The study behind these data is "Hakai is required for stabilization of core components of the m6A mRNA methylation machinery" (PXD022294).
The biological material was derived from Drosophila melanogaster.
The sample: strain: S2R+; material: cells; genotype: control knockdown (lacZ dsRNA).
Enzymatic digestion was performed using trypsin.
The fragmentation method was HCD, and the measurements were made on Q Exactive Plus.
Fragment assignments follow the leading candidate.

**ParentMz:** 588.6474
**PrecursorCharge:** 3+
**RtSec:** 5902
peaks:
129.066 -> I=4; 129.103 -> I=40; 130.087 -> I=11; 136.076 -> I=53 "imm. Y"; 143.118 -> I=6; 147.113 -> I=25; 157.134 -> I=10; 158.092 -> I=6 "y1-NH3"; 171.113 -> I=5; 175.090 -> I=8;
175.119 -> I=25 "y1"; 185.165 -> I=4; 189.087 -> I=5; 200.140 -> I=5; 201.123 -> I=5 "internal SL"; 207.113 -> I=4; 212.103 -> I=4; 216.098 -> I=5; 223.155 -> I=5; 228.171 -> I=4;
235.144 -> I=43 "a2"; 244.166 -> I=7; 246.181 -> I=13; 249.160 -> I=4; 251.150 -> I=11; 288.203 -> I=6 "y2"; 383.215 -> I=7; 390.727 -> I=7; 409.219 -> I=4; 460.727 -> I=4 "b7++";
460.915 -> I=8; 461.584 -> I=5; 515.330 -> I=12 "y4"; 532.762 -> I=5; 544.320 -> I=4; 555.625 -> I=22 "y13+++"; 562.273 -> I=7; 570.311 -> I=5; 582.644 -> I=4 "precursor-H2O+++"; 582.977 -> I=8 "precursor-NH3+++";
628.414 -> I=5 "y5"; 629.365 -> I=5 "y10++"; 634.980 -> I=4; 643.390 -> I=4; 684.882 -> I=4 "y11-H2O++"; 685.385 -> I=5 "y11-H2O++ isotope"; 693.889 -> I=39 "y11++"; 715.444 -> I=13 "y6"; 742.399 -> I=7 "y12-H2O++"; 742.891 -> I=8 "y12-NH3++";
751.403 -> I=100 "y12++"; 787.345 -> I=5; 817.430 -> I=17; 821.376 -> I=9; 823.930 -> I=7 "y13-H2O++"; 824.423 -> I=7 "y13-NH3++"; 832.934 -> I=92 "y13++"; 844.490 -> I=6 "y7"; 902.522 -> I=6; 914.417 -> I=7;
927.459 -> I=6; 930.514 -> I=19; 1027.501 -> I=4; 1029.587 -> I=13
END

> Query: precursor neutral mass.
Neutral mass = 3 × (m/z − 1.00728) = 1762.920 Da.

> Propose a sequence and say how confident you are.
- VYDERKEESLNLLR | 0.99